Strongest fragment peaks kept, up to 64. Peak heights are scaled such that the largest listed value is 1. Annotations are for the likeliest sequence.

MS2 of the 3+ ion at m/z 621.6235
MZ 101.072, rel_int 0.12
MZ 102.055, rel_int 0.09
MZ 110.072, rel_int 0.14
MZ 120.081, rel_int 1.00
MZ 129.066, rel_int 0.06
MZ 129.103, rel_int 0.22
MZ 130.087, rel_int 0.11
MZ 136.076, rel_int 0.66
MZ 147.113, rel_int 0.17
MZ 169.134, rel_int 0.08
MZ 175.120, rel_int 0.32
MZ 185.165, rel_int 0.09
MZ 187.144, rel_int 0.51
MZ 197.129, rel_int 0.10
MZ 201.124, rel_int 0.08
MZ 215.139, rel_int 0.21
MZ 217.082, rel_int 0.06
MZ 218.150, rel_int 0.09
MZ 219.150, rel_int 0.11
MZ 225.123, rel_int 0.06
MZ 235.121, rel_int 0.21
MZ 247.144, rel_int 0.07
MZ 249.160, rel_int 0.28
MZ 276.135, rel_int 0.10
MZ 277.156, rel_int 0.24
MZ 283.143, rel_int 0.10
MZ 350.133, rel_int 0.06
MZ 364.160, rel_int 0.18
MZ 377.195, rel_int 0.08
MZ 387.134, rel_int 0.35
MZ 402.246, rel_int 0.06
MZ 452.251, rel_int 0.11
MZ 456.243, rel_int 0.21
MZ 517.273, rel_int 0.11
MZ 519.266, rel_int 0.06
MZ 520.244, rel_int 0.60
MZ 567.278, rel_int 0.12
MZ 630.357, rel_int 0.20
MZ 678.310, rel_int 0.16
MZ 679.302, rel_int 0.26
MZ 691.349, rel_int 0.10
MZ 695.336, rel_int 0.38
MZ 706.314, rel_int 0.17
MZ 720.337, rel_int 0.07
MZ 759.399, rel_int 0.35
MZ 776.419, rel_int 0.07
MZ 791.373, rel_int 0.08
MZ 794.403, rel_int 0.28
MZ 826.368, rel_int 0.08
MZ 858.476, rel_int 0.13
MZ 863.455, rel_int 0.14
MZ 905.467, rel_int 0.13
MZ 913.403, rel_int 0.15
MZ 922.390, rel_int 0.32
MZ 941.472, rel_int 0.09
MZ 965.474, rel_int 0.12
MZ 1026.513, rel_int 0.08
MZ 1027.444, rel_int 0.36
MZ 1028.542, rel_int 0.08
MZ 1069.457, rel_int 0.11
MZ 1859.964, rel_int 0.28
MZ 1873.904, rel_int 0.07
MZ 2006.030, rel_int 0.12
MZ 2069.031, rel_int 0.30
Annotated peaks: {"147.113": "y1+", "218.150": "y2+", "452.251": "y4+", "567.278": "y5+", "695.336": "y6+", "794.403": "y7+", "941.472": "y8+", "235.121": "b2+", "364.160": "b3+", "706.314": "b7+", "922.390": "b9+", "1069.457": "b10+", "129.103": "y1-H2O+", "130.087": "y1-NH3+", "201.124": "y2-NH3+", "678.310": "y6-NH3+", "520.244": "y9-NH3++", "217.082": "int. TD", "219.150": "int. FV-CO", "247.144": "int. FV", "350.133": "int. DYA", "101.072": "imm(Q)", "102.055": "imm(E)", "110.072": "imm(H)", "120.081": "imm(F)", "136.076": "imm(Y)"}
Ranking:
1. PHEPSSATDFVQDYAAK | secure, 99%
PTMs: none; Molecular formula: C82H119N21O29; Share of listed intensity explained: 48%; Bond coverage: 10 of 16; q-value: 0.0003; Source protein: C2HC/C3H-type domain-containing protein (Tb07.21H15.370, Q57XS3); Order taken from the database: P1-H2, P4-A7, T8-D9, Y14-A15

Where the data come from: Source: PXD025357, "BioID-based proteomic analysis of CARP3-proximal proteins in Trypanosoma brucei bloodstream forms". Sample source (organism): Trypanosoma brucei. Sample details: material: cells; time: bloodstream form. Protein digestion was performed with trypsin. Source instrument: Q Exactive. Fragment m/z values are singly charged equivalents where a charge could be assigned, and as recorded otherwise.